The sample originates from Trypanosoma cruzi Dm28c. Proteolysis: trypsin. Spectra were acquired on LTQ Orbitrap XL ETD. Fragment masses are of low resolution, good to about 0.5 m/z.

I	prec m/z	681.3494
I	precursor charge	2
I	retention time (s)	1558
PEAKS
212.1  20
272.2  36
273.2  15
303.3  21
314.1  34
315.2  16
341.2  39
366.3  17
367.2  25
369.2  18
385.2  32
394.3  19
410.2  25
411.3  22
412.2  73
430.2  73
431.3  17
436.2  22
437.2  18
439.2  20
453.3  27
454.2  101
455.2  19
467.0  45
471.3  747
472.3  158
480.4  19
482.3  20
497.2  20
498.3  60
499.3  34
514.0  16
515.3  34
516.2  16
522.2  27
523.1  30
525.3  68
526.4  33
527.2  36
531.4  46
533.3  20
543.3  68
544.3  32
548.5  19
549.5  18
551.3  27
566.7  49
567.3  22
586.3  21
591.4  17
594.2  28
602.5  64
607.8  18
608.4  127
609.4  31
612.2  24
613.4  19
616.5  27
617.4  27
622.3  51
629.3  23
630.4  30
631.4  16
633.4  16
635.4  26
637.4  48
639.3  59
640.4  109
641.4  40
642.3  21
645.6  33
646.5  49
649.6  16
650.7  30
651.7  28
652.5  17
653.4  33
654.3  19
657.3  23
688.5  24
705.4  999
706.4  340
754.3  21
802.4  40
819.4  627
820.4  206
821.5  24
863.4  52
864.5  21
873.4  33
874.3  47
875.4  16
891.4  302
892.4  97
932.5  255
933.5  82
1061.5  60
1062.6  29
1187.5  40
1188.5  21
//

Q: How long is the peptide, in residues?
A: Peptide length = 13 residues.

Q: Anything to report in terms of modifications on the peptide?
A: None to report.

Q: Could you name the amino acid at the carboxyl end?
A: R = arginine.

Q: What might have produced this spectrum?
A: ASAAEINPHPAQR
Assignment confidence: 0.99

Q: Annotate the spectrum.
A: y_6 at 705.4 | y_4 at 471.3 | y_7 at 819.4 | y_6 M+1 at 706.4 | b_9 at 891.4 | y_8 at 932.5 | y_7 M+1 at 820.4 | y_4 M+1 at 472.3 | y_5 at 608.4 | b_7-NH3 at 640.4 | y_4-NH3 at 454.2 | b_9 M+1 at 892.4 | y_8 M+1 at 933.5 | b_5 at 430.2 | b_5-H2O at 412.2 | b_6-H2O at 525.3 | b_6 at 543.3 | y_9 at 1061.5 | b_7-H2O at 639.3 | a_9 at 863.4 | b_9-NH3 at 874.3 | b_12 at 1187.5 | y_7-NH3 at 802.4 | b_7-NH3 M+1 at 641.4 | a_6 at 515.3 | b_9-H2O at 873.4 | b_6 M+1 at 544.3 | y_5 M+1 at 609.4 | y_9 M+1 at 1062.6 | y_4-H2O at 453.3 | y_7^2+ at 410.2 | b_7 at 657.3 | a_7 at 629.3 | y_2 at 303.3 | b_8 at 754.3 | b_12 M+1 at 1188.5 | b_3-H2O at 212.1 | y_4-NH3 M+1 at 455.2 | b_5 M+1 at 431.3 | b_9-NH3 M+1 at 875.4

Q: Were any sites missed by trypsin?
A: No missed cleavages.

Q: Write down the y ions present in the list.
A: y2, y4, y5, y6, y7, y8 and y9.